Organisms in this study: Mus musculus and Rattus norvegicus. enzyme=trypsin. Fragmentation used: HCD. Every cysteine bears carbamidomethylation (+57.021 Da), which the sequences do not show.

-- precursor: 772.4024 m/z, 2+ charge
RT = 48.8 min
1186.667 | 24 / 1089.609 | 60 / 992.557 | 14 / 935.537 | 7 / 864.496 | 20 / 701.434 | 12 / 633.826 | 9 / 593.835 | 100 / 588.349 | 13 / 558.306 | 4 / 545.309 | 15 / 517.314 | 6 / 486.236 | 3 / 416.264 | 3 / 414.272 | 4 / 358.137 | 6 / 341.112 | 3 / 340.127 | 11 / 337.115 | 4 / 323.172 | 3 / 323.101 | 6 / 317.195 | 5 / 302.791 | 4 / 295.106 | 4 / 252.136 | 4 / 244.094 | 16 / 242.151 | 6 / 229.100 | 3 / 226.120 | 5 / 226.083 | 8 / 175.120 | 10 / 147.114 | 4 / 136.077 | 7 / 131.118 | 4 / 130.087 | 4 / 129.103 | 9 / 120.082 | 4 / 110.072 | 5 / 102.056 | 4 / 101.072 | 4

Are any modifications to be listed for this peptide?
No, there is none to report.

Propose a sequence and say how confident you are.
ENNPPGAYLATVAAR
Confidence in the match: high, 99%

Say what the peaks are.
m/z 175.120: y1
m/z 317.195: y3
m/z 416.264: y4
m/z 517.314: y5
m/z 588.349: y6
m/z 701.434: y7
m/z 864.496: y8
m/z 935.537: y9
m/z 992.557: y10
m/z 1089.609: y11
m/z 545.309: y11 2+
m/z 1186.667: y12
m/z 593.835: y12 2+
m/z 244.094: b2
m/z 358.137: b3
m/z 226.083: b2-H2O
m/z 340.127: b3-H2O
m/z 341.112: b3-NH3
m/z 102.056: a1
m/z 226.120: internal PGA
m/z 242.151: internal VAA
m/z 252.136: internal PPG
m/z 323.172: internal PPGA
m/z 486.236: internal PPGAY
m/z 136.077: imm(Y)

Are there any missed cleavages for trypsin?
Missed sites: 0.

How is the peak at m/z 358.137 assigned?
You are looking at b3 at m/z 358.137, which corresponds to the first 3 residues (ENN), charge 1+.